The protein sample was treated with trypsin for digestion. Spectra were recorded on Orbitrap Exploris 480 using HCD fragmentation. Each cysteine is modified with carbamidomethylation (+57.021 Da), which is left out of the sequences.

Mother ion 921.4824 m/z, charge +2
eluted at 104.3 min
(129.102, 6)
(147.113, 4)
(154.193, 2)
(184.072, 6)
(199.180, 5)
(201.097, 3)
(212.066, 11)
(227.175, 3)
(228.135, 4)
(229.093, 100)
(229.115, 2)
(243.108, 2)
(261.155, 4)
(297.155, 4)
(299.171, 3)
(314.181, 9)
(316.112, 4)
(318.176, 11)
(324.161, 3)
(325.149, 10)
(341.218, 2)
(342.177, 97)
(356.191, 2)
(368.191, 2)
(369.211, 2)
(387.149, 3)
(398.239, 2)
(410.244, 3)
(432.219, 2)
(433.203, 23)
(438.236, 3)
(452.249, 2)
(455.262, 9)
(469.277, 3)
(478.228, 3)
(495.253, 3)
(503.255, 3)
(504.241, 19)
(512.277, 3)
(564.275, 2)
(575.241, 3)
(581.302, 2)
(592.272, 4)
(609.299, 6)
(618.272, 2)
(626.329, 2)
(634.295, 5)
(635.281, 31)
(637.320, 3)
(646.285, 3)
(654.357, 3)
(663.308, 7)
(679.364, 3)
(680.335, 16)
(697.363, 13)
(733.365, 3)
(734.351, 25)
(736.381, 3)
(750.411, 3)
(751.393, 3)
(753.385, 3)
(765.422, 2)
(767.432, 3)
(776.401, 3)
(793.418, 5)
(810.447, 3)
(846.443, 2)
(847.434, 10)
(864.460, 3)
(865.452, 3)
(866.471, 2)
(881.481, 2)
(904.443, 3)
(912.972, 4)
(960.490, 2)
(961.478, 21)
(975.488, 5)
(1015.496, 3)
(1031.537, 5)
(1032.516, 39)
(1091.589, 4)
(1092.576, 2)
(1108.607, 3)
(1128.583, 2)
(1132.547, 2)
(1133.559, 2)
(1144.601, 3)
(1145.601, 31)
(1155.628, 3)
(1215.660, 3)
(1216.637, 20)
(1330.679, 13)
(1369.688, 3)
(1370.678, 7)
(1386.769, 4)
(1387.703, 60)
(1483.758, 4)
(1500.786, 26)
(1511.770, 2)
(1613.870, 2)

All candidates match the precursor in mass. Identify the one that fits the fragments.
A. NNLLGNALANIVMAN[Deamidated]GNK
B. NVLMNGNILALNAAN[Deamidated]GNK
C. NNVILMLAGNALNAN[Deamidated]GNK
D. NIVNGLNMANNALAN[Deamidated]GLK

NNLLGNALANIVMAN[Deamidated]GNK (A). The b and y ions that match come to 26 for A, 6 for B, 9 for C and 3 for D.

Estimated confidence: high
Peak annotations: 129.102 y1-H2O | 147.113 y1 | 199.180 internal LL-CO | 201.097 a2 | 212.066 b2-NH3 | 227.175 internal LL | 228.135 internal NL | 229.093 b2 | 243.108 internal GNA | 261.155 y2 | 299.171 internal NAL | 314.181 a3 | 318.176 y3 | 325.149 b3-NH3 | 341.218 internal NLL | 342.177 b3 | 356.191 internal LGNA | 398.239 internal NLLG | 433.203 y4 | 438.236 b4-NH3 | 455.262 b4 | 495.253 b5-NH3 | 504.241 y5 | 512.277 b5 | 609.299 b6-NH3 | 626.329 b6 | 635.281 y6 | 680.335 b7-NH3 | 697.363 b7 | 734.351 y7 | 793.418 b8-NH3 | 810.447 b8 | 847.434 y8 | 864.460 y17++ | 881.481 b9 | 912.972 prec-NH3++ | 961.478 y9 | 1015.496 y10-NH3 | 1032.516 y10 | 1091.589 b11-NH3 | 1108.607 b11 | 1128.583 y11-NH3 | 1145.601 y11 | 1216.637 y12 | 1330.679 y13 | 1370.678 y14-NH3 | 1387.703 y14 | 1483.758 y15-NH3 | 1500.786 y15 | 1613.870 y16